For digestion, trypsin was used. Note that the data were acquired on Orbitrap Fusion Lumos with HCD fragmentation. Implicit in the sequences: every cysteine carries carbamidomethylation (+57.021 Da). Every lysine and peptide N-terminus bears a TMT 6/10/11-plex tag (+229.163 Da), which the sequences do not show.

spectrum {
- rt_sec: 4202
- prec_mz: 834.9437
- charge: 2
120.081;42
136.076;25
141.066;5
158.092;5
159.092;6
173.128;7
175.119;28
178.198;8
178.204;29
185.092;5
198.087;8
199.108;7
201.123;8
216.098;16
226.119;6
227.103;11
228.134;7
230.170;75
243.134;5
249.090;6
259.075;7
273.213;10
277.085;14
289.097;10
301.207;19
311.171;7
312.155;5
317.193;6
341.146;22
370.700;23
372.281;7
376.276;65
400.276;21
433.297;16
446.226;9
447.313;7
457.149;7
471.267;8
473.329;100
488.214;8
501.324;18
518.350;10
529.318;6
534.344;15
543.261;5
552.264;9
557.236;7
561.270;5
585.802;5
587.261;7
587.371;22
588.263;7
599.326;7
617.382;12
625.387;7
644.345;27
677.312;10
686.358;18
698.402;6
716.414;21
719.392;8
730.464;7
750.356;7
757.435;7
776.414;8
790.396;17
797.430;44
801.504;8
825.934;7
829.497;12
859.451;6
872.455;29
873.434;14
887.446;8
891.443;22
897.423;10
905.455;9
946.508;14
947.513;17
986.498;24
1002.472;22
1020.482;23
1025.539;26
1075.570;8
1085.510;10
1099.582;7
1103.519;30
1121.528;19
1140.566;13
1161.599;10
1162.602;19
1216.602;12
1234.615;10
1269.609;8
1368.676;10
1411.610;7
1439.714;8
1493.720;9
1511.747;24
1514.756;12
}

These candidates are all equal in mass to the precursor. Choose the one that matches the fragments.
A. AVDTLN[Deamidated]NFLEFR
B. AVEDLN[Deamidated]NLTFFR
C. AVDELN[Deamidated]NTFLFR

B, AVEDLN[Deamidated]NLTFFR. Compare the matched b and y ions: 5 for A, 14 for B and 12 for C.

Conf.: 0.99
Fragment assignments: {"120.081": "immonium F", "158.092": "y1-NH3", "175.119": "y1", "230.170": "tag ion", "273.213": "a1", "301.207": "b1", "372.281": "a2", "400.276": "b2", "501.324": "a3", "529.318": "b3", "644.345": "b4", "757.435": "b5", "797.430": "y6", "825.934": "parent-H2O++", "872.455": "b6", "986.498": "b7", "1025.539": "y8", "1099.582": "b8", "1140.566": "y9", "1269.609": "y10", "1368.676": "y11"}